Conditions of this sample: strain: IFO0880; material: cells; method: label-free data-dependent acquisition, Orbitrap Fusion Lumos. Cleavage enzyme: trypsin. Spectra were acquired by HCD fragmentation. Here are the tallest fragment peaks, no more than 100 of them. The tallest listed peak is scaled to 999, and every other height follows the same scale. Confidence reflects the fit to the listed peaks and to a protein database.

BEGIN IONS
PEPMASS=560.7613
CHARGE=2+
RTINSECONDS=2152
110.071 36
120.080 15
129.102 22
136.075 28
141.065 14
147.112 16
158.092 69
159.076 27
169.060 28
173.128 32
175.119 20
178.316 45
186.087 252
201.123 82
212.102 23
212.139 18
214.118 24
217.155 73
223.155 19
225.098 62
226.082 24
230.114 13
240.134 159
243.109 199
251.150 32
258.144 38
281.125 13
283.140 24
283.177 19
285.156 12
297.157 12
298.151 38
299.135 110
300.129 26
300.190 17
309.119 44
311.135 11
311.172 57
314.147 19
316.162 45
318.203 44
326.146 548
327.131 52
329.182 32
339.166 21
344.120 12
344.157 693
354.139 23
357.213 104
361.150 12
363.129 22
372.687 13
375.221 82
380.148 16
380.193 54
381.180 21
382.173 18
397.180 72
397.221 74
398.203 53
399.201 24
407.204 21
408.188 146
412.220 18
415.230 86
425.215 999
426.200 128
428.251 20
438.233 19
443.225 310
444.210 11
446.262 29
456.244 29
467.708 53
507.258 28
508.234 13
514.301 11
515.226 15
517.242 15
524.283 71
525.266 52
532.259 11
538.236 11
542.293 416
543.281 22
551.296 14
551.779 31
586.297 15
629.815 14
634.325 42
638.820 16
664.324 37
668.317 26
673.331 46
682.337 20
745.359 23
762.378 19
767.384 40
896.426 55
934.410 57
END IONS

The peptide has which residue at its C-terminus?
Arginine (R)

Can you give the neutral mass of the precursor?
From (m/z − 1.00728) × 2 we get 1119.508 Da.

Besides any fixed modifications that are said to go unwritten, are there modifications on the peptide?
No, none.

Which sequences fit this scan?
SHEVGWSYR - 95%

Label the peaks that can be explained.
425.215 y3
326.146 a3
408.188 y3-NH3
158.092 y1-NH3
225.098 b2
896.426 y7
767.384 y6
110.071 imm H
136.075 imm Y
668.317 y5
354.139 b3
407.204 y3-H2O
175.119 y1
517.242 y8(2+)